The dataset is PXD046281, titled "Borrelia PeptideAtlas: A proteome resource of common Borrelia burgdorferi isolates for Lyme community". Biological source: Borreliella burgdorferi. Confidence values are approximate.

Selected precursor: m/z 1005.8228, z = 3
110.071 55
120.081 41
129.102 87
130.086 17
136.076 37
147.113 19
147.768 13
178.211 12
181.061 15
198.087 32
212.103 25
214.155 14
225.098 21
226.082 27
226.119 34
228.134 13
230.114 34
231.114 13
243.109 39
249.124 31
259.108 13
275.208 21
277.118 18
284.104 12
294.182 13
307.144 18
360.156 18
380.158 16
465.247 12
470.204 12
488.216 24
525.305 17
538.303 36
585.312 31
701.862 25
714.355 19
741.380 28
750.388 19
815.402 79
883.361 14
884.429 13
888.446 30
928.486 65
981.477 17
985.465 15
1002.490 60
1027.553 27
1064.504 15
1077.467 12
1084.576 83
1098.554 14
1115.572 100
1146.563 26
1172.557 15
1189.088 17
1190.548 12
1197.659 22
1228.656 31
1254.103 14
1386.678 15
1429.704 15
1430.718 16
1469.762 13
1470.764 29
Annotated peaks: none made
Match: none found
Precursor neutral mass: 3014.447 Da